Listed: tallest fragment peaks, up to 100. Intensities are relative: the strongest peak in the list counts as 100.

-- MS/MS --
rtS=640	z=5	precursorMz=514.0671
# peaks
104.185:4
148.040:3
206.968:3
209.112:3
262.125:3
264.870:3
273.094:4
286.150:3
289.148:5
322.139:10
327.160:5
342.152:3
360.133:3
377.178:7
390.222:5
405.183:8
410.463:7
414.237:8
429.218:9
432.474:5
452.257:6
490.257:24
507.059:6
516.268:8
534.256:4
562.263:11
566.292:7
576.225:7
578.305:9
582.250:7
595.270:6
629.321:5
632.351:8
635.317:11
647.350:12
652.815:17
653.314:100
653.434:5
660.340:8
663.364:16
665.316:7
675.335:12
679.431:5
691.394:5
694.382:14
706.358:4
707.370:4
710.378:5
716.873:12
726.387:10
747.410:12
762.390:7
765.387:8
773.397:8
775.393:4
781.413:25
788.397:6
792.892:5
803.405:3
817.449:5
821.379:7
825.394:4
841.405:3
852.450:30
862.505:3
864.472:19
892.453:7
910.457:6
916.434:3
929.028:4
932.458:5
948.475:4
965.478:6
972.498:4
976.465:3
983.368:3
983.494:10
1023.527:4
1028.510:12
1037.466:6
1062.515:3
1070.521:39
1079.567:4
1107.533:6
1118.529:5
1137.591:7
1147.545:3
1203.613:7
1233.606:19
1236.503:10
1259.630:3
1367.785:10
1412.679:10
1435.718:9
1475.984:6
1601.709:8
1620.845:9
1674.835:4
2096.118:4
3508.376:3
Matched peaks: y3 +RDS 377.178, y4 +L 490.257, y5 +Y 653.314, y5++ 327.160, y6 +K 781.413, y7 +A 852.450, y8 +M 983.494, y9 +S 1070.521, y10 +Y 1233.606, y11++ +A 652.815, y12++ +K 716.873, y14 +NK 1674.835, b10 892.453, y5-H2O 635.317, y8-H2O 965.478, b19-H2O++ 948.475, AYS internal 322.139
Peptide: GKEGVHGGGLNKKAYSMAKYLRDS
Probability: 90%
Close rivals: none
Mods: none; Formula: C111H180N34O34S; Monoisotopic mass: 2565.3122 Da; Intensity explained: 39%; Bonds covered: 11 of 23; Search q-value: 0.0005; Protein: Profilin-2 (Pfn2, Q9JJV2); Precursor neutral mass: 2565.299 Da; Residues whose order the peaks leave open: G1-L10, N11-K12, R22-S24

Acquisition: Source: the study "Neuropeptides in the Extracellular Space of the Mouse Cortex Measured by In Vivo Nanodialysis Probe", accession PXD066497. Sample organism: Mus musculus. Digestion enzyme: none used. The measurements were made on timsTOF Pro.